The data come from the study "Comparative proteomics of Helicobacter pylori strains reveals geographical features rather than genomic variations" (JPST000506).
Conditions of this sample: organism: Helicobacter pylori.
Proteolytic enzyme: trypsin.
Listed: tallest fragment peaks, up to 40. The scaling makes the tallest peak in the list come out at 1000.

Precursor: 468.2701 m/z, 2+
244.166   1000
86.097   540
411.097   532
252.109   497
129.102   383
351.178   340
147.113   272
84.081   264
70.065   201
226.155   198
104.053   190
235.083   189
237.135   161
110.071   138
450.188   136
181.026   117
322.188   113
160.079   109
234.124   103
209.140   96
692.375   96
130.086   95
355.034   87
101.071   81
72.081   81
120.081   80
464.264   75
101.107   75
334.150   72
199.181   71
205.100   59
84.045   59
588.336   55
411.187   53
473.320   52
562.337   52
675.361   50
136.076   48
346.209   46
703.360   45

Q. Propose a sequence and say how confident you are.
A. NHVILDPK
ID confidence: 99%

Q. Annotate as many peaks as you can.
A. immonium P 70.065 | immonium V 72.081 | immonium K-NH3 84.081 | immonium L/I 86.097 | immonium K 101.107 | immonium H 110.071 | y1-H2O 129.102 | y1-NH3 130.086 | y1 147.113 | HV-CO internal 209.140 | y2-H2O 226.155 | b2-NH3 235.083 | HV internal 237.135 | y2 244.166 | b2 252.109 | b3-NH3 334.150 | b3 351.178 | b4 464.264 | b6 692.375